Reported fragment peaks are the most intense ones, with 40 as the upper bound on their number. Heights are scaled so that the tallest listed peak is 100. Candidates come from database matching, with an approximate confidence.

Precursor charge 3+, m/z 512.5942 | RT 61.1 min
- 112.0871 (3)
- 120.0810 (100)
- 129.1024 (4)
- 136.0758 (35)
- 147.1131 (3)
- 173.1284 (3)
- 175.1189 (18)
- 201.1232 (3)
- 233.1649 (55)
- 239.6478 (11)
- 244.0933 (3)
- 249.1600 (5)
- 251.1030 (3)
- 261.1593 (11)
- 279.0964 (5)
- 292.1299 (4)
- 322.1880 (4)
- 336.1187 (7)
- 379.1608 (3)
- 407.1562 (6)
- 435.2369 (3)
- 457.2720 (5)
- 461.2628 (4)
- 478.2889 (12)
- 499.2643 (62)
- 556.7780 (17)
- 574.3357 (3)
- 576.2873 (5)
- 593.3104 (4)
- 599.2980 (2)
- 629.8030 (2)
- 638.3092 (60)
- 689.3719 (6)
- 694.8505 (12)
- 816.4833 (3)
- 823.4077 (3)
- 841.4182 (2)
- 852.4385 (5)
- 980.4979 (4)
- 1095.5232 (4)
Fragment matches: 175.1189 (y1+) | 478.2889 (y3+) | 239.6478 (y3++) | 593.3104 (y4+) | 435.2369 (y6++) | 499.2643 (y8++) | 556.7780 (y9++) | 638.3092 (y10++) | 694.8505 (y11++) | 261.1593 (b2+) | 461.2628 (y3-NH3+) | 576.2873 (y4-NH3+) | 689.3719 (y5-NH3+) | 852.4385 (y6-NH3+) | 980.4979 (y8-NH3+) | 1095.5232 (y9-NH3+) | 233.1649 (a2+) | 244.0933 (int(DGA)) | 251.1030 (int(YD-CO)) | 279.0964 (int(YD)) | 292.1299 (int(GAY)) | 336.1187 (int(YDG)) | 407.1562 (int(YDGA)) | 112.0871 (imm. R-NH3) | 120.0810 (imm. F) | 136.0758 (imm. Y)
Likeliest peptide: FLYDGAYLDFRR
Reliability: 99%
PTMs: none
Precursor error: +2.5 ppm
Share of listed intensity explained: 91%
Bonds covered: 8 of 11
Measured neutral mass: 1534.761 Da
Order taken from the database: G5-A6, Y7-L8, F10-R11

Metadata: The sample was obtained from Maribacter sp. MAR_2009_72. Proteins were proteolysed with trypsin. Data were collected with HCD fragmentation on Q Exactive HF.